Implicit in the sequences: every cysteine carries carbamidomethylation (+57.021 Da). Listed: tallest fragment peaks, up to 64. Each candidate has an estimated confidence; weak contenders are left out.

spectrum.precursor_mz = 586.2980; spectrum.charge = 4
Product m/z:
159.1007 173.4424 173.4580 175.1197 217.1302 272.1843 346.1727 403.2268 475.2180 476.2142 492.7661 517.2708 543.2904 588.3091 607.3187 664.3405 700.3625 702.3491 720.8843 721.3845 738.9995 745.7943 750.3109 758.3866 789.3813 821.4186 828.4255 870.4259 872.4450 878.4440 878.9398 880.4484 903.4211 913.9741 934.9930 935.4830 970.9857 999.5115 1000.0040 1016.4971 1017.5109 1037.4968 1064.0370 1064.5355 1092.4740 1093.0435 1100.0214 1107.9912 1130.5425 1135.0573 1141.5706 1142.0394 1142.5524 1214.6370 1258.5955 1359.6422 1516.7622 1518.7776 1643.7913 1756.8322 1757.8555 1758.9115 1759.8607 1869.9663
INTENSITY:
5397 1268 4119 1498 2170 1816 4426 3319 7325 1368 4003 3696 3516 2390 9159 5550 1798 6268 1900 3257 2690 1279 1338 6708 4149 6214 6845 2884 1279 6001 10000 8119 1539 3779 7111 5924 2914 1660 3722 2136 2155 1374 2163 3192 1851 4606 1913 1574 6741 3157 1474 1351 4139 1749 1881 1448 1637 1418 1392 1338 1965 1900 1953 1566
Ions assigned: y1 +R 175.1197 | z1 +R 159.1007 | z2 +L 272.1843 | z3 +M 403.2268 | z4 +N 517.2708 | z5 +A 588.3091 | z6 +N 702.3491 | z7 +S 789.3813 | z8 +N 903.4211 | z9 +I 1016.4971 | z10 +N 1130.5425 | z11 +Q 1258.5955 | z12 +T 1359.6422 | z13^2 +R 758.3866 | z16^2 +KPQ 934.9930 | z17^2 +E 999.5115 | z18^2 +E 1064.0370 | c2 +QA 217.1302 | c3 +E 346.1727 | c4 +E 475.2180 | c6 +KP 700.3625 | c7 +Q 828.4255 | c8^2 +R 492.7661 | c9^2 +T 543.2904 | c10^2 +Q 607.3187 | c11^2 +N 664.3405 | c12^2 +I 720.8843 | c14^2 +NS 821.4186 | c15^2 +N 878.4440 | c16^2 +A 913.9741 | c17^2 +N 970.9857 | c19^2 +ML 1093.0435 | z9+H 1017.5109 | z13+H 1516.7622 | z16+H 1869.9663 | c12^2 isotope 721.3845 | c15^2 isotope 878.9398 | z18^2 isotope 1064.5355
Putative peptide: QAEEKPQRTQNINSNANMLR [secure, 98%]
Formula: C94H160N34O34S
Theoretical neutral mass: 2341.1557 Da
Bonds covered: 17 of 19
From protein: Cytoskeleton-associated protein 5 (Ckap5, A2AGT5)
Observed mass: 2341.163 Da
Order not shown by the fragments: Q1-A2, K5-P6

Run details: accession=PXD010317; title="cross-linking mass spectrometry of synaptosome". The sample derives from Mus musculus. Synaptosomes/microsomes isolated by sucrose-gradient centrifugation, cross-linked with 1 mM DSSO, reduced, alkylated, Lys-C/trypsin digested, SCX fractionated; C18 reversed-phase LC on Orbitrap with CID-MS2-MS3-ETD-MS2 acquisition. Sample conditions: run type: fraction series; strain: C57BL/6; material: cerebellum; extract: synaptosome fraction; treatment: DSSO cross-linking; fraction: SCX fraction 19. Peptides were produced with trypsin as the protease. Instrument and fragmentation method: LTQ Orbitrap Elite, ETD.